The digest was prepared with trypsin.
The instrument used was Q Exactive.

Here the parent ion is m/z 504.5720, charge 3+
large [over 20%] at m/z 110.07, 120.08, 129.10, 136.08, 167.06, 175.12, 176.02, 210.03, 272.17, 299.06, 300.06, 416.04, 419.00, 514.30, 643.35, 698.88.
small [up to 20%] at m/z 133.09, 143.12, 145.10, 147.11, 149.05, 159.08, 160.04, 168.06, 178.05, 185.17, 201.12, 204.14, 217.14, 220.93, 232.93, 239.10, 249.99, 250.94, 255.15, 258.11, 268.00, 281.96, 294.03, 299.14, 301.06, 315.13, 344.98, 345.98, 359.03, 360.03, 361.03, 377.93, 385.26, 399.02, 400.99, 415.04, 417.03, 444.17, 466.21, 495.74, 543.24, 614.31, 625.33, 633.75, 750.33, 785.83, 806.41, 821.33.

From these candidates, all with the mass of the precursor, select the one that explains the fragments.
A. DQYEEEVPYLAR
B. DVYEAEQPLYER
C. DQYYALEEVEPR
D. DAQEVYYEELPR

D. b and y ions matched to peaks: 1 for A, 1 for B, 2 for C and 9 for D.

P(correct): 99%
Peaks accounted for: imm(Y) 136.08, a2 159.08, y1 175.12, y2-NH3 255.15, y2 272.17, b3 315.13, y3 385.26, b4 444.17, y4 514.30, b5 543.24, y5-H2O 625.33, y5 643.35, y6 806.41